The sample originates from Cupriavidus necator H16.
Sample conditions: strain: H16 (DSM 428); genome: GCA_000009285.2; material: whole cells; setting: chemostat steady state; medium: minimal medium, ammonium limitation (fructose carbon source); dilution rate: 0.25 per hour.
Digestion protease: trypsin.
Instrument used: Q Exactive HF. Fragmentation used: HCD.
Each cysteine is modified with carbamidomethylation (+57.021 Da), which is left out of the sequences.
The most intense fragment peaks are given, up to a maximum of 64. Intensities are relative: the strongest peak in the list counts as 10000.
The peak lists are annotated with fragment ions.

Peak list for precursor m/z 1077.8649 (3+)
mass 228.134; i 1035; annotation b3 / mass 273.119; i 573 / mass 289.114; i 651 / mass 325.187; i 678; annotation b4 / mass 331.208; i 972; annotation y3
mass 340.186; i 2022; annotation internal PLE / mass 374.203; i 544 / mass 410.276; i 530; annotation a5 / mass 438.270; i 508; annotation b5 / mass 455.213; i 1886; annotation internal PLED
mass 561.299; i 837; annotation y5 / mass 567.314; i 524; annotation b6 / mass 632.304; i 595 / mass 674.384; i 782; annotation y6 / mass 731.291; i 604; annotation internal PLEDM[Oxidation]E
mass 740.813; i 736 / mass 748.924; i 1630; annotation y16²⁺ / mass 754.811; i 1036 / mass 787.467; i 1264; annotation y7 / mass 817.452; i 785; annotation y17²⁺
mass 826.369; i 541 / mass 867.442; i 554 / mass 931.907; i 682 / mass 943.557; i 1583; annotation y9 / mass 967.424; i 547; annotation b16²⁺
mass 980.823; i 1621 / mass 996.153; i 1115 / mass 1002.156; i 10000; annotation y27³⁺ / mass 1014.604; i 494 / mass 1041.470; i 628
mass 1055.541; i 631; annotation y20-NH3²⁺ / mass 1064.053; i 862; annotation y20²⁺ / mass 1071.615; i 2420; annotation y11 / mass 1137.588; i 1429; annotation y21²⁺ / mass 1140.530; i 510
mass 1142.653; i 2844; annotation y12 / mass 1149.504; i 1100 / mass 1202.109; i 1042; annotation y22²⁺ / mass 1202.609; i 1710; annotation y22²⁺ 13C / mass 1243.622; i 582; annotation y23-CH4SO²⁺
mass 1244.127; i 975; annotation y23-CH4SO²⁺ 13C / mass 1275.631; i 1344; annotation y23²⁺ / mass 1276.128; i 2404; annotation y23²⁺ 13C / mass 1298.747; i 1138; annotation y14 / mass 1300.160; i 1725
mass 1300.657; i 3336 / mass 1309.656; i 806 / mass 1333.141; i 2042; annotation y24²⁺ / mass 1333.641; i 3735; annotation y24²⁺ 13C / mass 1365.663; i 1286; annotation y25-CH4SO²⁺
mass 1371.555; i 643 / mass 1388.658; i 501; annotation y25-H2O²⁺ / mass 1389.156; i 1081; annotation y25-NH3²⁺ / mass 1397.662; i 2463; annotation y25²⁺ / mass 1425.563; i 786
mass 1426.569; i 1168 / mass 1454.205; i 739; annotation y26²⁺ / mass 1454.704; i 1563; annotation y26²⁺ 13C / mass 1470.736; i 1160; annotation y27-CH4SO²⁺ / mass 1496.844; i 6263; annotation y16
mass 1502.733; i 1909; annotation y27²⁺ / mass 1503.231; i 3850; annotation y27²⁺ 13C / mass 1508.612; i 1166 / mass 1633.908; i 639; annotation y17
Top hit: AGVPLEDM[Oxidation]EFW[Dioxidation]QFHPTGVAGAGVLITEGVR
Probability: 85%
PTMs: oxidation on M8 and dioxidation on W11; Monoisotopic mass: 3230.5706 Da; Precursor error: +0.7 ppm; Intensity explained: 77%; Bonds covered: 18 of 29; Protein match: Succinate dehydrogenase flavoprotein subunit (sdhA, Q0K8F9); Protein positions: 234-263; Species: Cupriavidus necator; Residues the ladder does not order: A1-V3, W11-F13, P15-T16, G17-V18, G20-A21, G22-V23, T26-E27, G28-R30